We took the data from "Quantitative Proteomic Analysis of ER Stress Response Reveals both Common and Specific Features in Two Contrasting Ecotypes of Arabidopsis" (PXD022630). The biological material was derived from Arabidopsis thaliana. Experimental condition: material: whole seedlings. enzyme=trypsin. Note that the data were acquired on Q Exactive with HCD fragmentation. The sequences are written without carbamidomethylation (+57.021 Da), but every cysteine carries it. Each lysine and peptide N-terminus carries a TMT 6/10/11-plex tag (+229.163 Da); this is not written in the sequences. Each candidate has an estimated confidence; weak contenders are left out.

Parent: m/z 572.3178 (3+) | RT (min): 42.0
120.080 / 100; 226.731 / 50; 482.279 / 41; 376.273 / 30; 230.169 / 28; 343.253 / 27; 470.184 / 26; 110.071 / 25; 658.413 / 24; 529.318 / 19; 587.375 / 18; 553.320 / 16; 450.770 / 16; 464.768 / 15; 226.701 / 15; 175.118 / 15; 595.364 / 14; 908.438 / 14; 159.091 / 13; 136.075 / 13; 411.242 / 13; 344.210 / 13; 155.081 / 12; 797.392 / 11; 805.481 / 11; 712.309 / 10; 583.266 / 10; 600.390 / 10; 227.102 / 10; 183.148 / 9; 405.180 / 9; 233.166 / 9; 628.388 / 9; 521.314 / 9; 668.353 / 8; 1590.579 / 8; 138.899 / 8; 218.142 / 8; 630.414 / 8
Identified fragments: 175.12 (y1); 553.32 (y4); 668.35 (y5); 797.39 (y6); 343.25 (b1); 587.38 (b3); 658.41 (b4); 805.48 (b5); 630.41 (a4); 110.07 (immonium H); 120.08 (immonium F); 230.17 (cleaved tag)
Call: IPFAFLEDIHQR
Estimated probability: 0.99
Alternative assignments: n/a
Modifications: only the fixed ones; Mass error: -5.2 ppm; Explained intensity: 42%; Cleavages seen: 8 of 11; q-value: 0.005; Organism: Arabidopsis thaliana; Measured neutral mass: 1713.932 Da; Stretches of unproven order: P2-F3, I9-Q11